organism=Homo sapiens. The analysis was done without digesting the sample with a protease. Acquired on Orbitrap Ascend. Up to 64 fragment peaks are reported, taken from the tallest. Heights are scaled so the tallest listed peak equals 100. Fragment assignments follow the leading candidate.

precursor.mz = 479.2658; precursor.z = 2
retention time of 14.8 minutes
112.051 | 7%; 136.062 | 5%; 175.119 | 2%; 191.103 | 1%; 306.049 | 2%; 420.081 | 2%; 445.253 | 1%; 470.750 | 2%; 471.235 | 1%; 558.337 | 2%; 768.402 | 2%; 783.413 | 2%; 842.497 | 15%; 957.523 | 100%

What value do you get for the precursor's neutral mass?
A neutral mass of 956.517 Da follows from (m/z − 1.00728) × 2.

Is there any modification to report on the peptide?
No modifications to list.

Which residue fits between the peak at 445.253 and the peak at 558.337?
The peaks are 113.084 apart, matching leucine or isoleucine (L/I) with residue mass 113.084.

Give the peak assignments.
[(175.12, "y1"), (445.25, "y4"), (558.34, "y5"), (842.50, "y8"), (783.41, "b8"), (470.75, "precursor-NH3++"), (957.52, "precursor")]

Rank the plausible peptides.
DAGRIAAQR
Estimated probability: 0.90
Other contenders: QDRAPSKR, probability 0.05
Another sequence also explains some of the peaks.

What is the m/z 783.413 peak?
m/z 783.413 is labelled b8, which refers to the first 8 residues (DAGRIAAQ), charge 1+.